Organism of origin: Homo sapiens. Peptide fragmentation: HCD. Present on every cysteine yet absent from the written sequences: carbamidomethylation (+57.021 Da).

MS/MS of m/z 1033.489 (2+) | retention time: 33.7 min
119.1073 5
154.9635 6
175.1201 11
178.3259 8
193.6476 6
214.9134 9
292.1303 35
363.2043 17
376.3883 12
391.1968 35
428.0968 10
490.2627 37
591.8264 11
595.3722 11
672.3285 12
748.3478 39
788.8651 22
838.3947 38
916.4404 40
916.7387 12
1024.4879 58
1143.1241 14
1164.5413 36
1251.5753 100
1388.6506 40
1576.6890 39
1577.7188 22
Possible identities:
1) SFGVVSTHSSTLDEEVSER [0.99]
Elemental formula: C86H136N24O35; Monoisotopic mass: 2064.9600 Da; Explained intensity: 80%; Protein: Protein FAM135B (FAM135B, Q49AJ0); Position in protein: 1073-1091; Taxon: Homo sapiens; Precursor neutral mass: 2064.963 Da
What each peak is:
175.1201: y1
292.1303: b3
363.2043: a4
391.1968: b4
490.2627: b5
748.3478: y6
788.8651: b15^2
838.3947: b16^2
916.4404: y17^2
1024.4879: prec-H2O^2
1164.5413: y10
1251.5753: y11
1388.6506: y12
1576.6890: b15